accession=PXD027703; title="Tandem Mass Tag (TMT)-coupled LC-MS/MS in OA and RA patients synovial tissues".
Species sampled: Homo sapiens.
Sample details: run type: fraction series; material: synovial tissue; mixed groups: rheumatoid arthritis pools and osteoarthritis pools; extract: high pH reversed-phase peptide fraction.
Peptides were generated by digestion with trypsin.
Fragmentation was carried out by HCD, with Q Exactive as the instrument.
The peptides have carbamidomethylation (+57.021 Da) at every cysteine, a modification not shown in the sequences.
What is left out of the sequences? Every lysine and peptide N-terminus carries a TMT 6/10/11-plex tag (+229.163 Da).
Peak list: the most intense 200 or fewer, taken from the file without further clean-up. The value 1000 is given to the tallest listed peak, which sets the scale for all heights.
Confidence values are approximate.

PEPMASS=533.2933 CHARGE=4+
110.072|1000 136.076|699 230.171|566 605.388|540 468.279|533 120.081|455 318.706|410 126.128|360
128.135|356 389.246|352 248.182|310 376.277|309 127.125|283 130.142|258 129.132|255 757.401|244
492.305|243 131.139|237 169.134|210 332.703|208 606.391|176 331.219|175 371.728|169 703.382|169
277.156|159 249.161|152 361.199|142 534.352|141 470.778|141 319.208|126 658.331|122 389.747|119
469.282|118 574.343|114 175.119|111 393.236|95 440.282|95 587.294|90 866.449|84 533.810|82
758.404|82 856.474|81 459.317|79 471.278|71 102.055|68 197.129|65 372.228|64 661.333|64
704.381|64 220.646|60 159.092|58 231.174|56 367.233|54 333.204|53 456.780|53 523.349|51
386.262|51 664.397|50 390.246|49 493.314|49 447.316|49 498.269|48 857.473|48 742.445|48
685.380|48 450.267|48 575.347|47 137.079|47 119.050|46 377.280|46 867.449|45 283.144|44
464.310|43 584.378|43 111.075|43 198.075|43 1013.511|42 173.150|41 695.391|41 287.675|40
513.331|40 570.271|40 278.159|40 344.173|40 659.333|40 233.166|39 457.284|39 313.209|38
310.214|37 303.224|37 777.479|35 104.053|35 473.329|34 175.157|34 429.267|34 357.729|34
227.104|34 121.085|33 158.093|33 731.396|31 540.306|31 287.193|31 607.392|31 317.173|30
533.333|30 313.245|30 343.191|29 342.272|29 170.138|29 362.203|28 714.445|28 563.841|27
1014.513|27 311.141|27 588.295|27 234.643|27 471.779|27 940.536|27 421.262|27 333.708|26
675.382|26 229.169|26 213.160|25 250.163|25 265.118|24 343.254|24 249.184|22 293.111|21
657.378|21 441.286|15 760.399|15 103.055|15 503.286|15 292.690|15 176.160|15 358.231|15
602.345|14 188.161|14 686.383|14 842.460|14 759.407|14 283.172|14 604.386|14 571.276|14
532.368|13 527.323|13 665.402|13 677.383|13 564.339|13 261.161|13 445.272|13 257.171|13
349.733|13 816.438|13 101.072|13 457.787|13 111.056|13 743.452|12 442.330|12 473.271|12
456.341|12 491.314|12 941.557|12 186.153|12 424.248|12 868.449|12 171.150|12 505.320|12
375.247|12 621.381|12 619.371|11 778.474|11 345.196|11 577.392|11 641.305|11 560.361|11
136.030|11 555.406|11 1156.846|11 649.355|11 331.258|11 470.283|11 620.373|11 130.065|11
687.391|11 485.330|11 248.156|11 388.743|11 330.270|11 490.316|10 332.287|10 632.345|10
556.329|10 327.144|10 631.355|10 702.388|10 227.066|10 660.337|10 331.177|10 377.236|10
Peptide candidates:
* THPVLYLFYEDM(ox)K, probability 95%
Mods: oxidation on M12
Formula: C95[13C]8H154N18[15N]2O26S
Precursor mass error: +7.9 ppm
Peak labels:
- immonium H, 110.072
- immonium Y, 136.076
- tag ion, 230.171
- b2, 468.279
- immonium F, 120.081
- tag reporter, 126.128
- tag reporter, 128.135
- b5^2, 389.246
- y1, 376.277
- tag reporter, 127.125
- tag reporter, 130.142
- tag reporter, 129.132
- tag reporter, 131.139
- internal-PV-CO, 169.134
- b4^2, 332.703
- b1, 331.219
- y4-CH4SO, 703.382
- internal-LY, 277.156
- internal-LY-CO, 249.161
- b6^2, 470.778
- b5^2 M+1, 389.747
- b2 M+1, 469.282
- y3-CH4SO, 574.343
- a2, 440.282
- y7-NH3^2, 587.294
- y5-CH4SO, 866.449
- y2-CH4SO, 459.317
- b6^2 M+1, 471.278
- immonium E, 102.055
- internal-PV, 197.129
- y4-CH4SO M+1, 704.381
- tag ion M+1, 231.174
- b4^2 M+1, 333.204
- b4, 664.397
- b5^2 M+2, 390.246
- b2-H2O, 450.267
- y3-CH4SO M+1, 575.347
- immonium Y M+1, 137.079
- y1 M+1, 377.280
- y5-CH4SO M+1, 867.449
- internal-FY-CO, 283.144
- immonium H M+1, 111.075
- y6-CH4SO, 1013.511
- internal-LY M+1, 278.159
- internal-LF-CO, 233.166
- internal-PVL, 310.214
- a1, 303.224
- b5, 777.479
- immonium M, 104.053
- immonium F M+1, 121.085
- internal-PV-CO M+1, 170.138
- y6-CH4SO M+1, 1014.513
- internal-FY, 311.141
- b2^2, 234.643
- b6^2 M+2, 471.779
- b4^2 M+2, 333.708
- internal-VL, 213.160
- internal-LY-CO M+1, 250.163
- a2 M+1, 441.286
- b3^2, 283.172
- b7^2, 527.323
- b4 M+1, 665.402
- internal-LF, 261.161
- y5-CH4SO M+2, 868.449
- b2 M+2, 470.283
Probably co-isolated: YVLHVVAPEWR [z=3] - y1 175.119, y2 361.199, b2 492.305, b3 605.388, y5 658.331, b4 742.445, y6 757.401, y7 856.474